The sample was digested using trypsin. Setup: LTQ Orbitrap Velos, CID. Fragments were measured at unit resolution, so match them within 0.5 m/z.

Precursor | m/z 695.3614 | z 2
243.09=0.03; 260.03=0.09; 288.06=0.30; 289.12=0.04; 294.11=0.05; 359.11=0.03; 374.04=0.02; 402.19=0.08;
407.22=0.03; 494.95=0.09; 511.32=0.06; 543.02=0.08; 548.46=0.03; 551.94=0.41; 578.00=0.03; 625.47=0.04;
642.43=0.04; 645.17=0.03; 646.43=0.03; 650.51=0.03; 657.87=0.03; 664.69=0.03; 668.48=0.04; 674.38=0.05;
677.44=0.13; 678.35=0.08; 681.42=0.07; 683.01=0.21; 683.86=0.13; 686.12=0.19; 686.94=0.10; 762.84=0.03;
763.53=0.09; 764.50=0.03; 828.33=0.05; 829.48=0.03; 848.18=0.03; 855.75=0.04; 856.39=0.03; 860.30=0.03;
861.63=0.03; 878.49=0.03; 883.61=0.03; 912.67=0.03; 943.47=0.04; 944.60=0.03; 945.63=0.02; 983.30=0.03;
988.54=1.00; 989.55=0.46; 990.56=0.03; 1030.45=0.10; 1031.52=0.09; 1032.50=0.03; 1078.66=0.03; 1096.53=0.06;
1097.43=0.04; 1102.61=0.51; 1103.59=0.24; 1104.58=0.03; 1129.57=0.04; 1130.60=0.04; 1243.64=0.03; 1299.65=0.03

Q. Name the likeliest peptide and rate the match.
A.
1. TWNPQGDALIFK - confident

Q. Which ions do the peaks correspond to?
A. y(2) = 294.11, y(3) = 407.22, y(7) = 763.53, y(9) = 988.54, y(9)++ = 494.95, y(10) = 1102.61, y(10)++ = 551.94, b(2) = 288.06, b(3) = 402.19, b(10) = 1096.53, b(11) = 1243.64, b(10)-H2O = 1078.66, a(2) = 260.03, p-H2O++ = 686.12, y(7) isotope = 764.50, y(9) isotope = 989.55, b(10) isotope = 1097.43, y(10) isotope = 1103.59

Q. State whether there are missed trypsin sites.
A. Count: 0.

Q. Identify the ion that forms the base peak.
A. What appears at m/z 988.54 is y(9), namely the last 9 residues (PQGDALIFK), charge 1+.

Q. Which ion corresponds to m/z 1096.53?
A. You are looking at b(10) at m/z 1096.53, which corresponds to the first 10 residues (TWNPQGDALI), charge 1+.